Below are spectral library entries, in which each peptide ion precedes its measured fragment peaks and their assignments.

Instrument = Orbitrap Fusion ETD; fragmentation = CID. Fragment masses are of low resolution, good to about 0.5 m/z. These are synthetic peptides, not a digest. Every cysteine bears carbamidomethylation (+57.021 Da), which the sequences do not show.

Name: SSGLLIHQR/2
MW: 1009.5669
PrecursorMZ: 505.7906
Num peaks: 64
175.0 71
214.0 144 b3-H2O
215.1 36
225.1 31
232.1 113 b3
243.1 38
284.1 32
291.1 146
292.1 31
299.1 35
300.1 33
303.2 303 y2
317.1 209 a4
326.1 64
327.1 106 b4-H2O
333.7 80 y5^2
345.2 190 b4
384.3 200
385.3 30
390.3 124 y6^2
413.2 68
418.7 462 y7^2 or b8^2
419.4 124
422.2 152 y3-H2O
423.2 103
430.2 112 a5
440.2 999 y3
441.1 216 y3 13C
442.1 31
458.2 241 b5
459.2 43 b5 13C
462.3 145 y8^2
472.4 33
473.3 51
477.5 65
478.4 77
479.3 109
484.0 30
487.5 570
488.5 166
496.4 871 parent-H2O^2
497.3 395
526.2 33
535.3 44 y4-H2O
536.2 39
543.3 52 a6
551.3 65
553.2 950 y4
554.2 184 y4 13C
570.2 108
571.2 142 b6
666.3 823 y5
667.3 222 y5 13C
680.3 48
690.3 31 b7-H2O
701.2 70
708.4 211 b7
709.4 56 b7 13C
767.2 92
768.3 42
779.4 31 y6
836.5 183 y7 or b8
837.4 42
845.3 33
Posterior probability: 99%